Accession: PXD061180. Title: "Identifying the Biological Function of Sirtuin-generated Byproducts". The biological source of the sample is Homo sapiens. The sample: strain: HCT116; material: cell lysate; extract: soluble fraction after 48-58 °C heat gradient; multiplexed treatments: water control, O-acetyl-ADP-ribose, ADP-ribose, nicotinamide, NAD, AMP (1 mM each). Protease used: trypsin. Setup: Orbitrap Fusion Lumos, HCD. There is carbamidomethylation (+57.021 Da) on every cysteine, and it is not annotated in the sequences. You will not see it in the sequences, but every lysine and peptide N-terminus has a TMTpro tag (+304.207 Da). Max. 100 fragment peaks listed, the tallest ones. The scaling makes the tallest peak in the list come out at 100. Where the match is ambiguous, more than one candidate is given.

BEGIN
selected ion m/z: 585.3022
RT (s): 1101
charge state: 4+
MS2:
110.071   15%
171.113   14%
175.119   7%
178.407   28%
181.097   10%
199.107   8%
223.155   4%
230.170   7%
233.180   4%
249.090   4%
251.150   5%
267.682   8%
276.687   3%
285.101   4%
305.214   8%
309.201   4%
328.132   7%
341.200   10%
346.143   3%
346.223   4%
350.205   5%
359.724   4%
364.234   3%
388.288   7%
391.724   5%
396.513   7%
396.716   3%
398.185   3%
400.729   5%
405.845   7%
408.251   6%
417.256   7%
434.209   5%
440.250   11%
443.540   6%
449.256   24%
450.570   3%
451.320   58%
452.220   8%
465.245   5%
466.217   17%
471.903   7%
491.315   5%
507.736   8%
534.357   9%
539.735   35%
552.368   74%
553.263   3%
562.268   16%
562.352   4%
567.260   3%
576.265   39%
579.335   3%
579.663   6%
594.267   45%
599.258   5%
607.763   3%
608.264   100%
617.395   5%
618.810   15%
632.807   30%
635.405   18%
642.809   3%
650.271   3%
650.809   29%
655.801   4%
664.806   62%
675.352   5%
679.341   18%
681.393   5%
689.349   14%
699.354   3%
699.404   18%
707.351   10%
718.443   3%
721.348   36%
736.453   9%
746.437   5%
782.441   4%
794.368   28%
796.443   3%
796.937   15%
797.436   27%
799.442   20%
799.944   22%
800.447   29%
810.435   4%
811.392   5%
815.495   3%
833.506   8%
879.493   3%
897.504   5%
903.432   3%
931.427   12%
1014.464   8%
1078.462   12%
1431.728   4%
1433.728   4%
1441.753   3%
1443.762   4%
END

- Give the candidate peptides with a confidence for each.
  CVDDHM(+15.99)HLIPTM(+15.99)TK
Posterior probability: 99%

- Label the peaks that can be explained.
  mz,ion
110.071,immonium H
171.113,internal PT-CO
181.097,internal PT-H2O
199.107,internal PT
223.155,internal HL-CO
249.090,internal TM(+15.99)
251.150,internal HL
267.682,y2-H2O^2
276.687,y2^2
285.101,internal HM(+15.99)
305.214,cleaved tag
328.132,internal PTM(+15.99)-H2O
341.200,y3-H2O^2
346.143,internal PTM(+15.99)
350.205,y3^2
364.234,internal HLI
391.724,y4-H2O^2
398.185,internal M(+15.99)HL
400.729,y4^2
405.845,b7^3
417.256,y5-CH4SO^2
440.250,y5-H2O^2
443.540,b8^3
449.256,y5^2
451.320,y1
465.245,b1
466.217,b5^2
534.357,y2-H2O
539.735,b6^2
552.368,y2
599.258,b7-H2O^2
608.264,b7^2
635.405,y3-CH4SO
655.801,b8-H2O^2
664.806,b8^2
679.341,b3
681.393,y3-H2O
699.404,y3
721.348,b9^2
736.453,y4-CH4SO
782.441,y4-H2O
794.368,b4
800.447,y4
811.392,b11-H2O^2
833.506,y5-CH4SO
879.493,y5-H2O
897.504,y5
903.432,a5
931.427,b5
1014.464,b6-CH4SO
1078.462,b6

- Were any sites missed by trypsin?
  None were missed.

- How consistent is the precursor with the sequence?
  The theoretical m/z is 585.3017, which gives an error of +0.9 ppm.